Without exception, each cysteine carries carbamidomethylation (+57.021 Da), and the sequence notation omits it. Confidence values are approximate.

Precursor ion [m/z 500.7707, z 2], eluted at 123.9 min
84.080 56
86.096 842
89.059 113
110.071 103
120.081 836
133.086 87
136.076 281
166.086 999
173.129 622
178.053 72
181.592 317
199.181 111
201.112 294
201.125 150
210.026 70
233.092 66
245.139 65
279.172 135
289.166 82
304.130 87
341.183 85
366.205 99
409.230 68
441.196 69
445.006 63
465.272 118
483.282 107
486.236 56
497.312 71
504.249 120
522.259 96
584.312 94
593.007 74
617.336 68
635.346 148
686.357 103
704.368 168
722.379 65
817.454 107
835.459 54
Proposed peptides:
1. SLYSAISLF (0.99)
Mods: none
Molecular formula: C48H73N9O14
Precursor mass error: -0.8 ppm
Explained intensity: 66%
Protein: Asporin (ASPN, Q9BXN1)
Residues: 342-350
Species: Homo sapiens
Neutral mass: 999.527 Da
Specificity: one end was not made by the enzyme
Order taken from the database: S1-L2, Y3-A5
Peak assignments: y1 at 166.09, y2 at 279.17, y3 at 366.21, b2 at 201.13, b5 at 522.26, b6 at 635.35, b7 at 722.38, b8 at 835.46, b5-H2O at 504.25, b6-H2O at 617.34, b7-H2O at 704.37, b8-H2O at 817.45, a2 at 173.13, imm(L/I) at 86.10, imm(F) at 120.08, imm(Y) at 136.08

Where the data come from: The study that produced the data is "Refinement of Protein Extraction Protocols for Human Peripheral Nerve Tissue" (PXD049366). Sample species: Homo sapiens. Experimental condition: material: sural nerve tissue, fresh frozen; extract: RIPA buffer then 8 M urea, Bullet Blender; dose: 600 µg tissue. Proteins were proteolysed with trypsin. The measurements used Orbitrap Eclipse as the mass spectrometer and HCD for fragmentation.